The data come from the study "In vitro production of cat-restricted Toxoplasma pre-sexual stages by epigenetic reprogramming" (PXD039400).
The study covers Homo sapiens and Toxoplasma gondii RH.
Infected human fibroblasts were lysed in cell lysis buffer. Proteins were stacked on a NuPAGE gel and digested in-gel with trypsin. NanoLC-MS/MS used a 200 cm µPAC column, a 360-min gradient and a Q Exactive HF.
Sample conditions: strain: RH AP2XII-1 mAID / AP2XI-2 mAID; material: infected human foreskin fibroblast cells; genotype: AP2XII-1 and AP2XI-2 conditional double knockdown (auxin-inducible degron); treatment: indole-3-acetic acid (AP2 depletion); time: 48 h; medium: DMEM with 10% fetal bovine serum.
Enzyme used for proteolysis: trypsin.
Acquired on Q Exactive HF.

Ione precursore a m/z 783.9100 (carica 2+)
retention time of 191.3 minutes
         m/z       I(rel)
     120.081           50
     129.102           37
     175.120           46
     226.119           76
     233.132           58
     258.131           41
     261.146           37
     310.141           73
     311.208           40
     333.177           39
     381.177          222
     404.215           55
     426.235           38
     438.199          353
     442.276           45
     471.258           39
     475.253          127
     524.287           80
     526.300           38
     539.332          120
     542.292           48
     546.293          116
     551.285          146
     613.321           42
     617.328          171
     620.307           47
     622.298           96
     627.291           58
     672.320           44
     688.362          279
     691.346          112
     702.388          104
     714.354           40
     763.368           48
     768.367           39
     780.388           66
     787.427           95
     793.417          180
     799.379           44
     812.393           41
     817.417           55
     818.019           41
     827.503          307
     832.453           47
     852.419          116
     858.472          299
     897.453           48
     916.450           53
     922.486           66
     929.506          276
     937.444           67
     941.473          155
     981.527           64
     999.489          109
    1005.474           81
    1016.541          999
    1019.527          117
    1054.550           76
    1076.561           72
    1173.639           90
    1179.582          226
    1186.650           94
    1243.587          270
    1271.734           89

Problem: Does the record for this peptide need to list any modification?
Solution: Yes. To report: cyclisation to pyroglutamate on the N-terminus.

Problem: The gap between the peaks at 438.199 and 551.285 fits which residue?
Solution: It works out to 113.086, which fits leucine or isoleucine (L/I) (residue mass 113.084).

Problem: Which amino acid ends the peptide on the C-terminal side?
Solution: K, that is, lysine.

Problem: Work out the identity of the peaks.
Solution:
129.102 y1-H2O
226.119 PAG internal
310.141 b3
333.177 y3
381.177 b4
404.215 y4
426.235 PAGLS internal
438.199 b5
475.253 y5
546.293 y6
551.285 b6
617.328 y7
620.307 b7-H2O
688.362 y8
691.346 b8-H2O
763.368 b9-NH3
780.388 b9
787.427 y9
858.472 y10
929.506 y11
1016.541 y12
1186.650 y14

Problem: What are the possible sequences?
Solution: [Gln->pyro-Glu]-QTPAGLSAAVAAAAADAK
Chance of being right: 0.99

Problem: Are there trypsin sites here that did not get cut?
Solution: It has none.

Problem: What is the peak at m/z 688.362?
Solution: The peak at m/z 688.362 comes from y8, that is, the last 8 residues (AAAAADAK), charge 1+.